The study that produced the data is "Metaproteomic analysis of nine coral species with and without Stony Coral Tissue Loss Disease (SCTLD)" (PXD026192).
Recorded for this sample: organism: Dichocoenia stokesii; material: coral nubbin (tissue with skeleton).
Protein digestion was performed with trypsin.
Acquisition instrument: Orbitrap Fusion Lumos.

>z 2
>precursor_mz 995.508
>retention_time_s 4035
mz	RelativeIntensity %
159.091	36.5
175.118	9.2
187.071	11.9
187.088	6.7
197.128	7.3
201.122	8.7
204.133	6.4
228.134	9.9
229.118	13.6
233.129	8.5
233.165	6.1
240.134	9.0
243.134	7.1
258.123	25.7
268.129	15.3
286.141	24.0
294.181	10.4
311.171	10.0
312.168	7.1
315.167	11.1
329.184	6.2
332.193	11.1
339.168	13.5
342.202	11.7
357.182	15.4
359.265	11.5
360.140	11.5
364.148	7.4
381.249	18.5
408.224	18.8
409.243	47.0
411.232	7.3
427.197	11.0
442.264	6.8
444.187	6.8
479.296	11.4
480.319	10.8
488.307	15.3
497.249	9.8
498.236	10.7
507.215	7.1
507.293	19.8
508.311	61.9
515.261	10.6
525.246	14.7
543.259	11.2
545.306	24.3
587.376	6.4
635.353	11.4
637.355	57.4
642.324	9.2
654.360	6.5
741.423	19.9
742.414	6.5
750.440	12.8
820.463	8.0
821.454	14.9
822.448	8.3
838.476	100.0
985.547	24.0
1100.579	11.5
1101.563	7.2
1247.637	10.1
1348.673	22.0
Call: EGVAWVTFDFPPVNVQGK
Probability correct: 99%
Modifications: none | Chemical formula: C94H136N22O26 | Cleavages seen: 13 of 17 | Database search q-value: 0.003 | Stretches of unproven order: E1-G2, P12-V13, N14-V15, G17-K18
Annotation:
mz,ion
159.091,imm(W)
187.071,b2
197.128,internal PV
201.122,internal VT
204.133,y2
228.134,internal VQ
258.123,internal AW
268.129,b3-H2O
286.141,b3
294.181,internal PPV
311.171,internal PVN
315.167,y3-NH3
329.184,a4
332.193,y3
339.168,b4-H2O
357.182,b4
364.148,internal TFD
408.224,internal PPVN
507.293,internal PPVNV
515.261,a5
525.246,b5-H2O
543.259,b5
545.306,y5
635.353,internal PPVNVQ
642.324,b6
741.423,y7
821.454,y8-NH3
838.476,y8
985.547,y9
1100.579,y10
1247.637,y11
1348.673,y12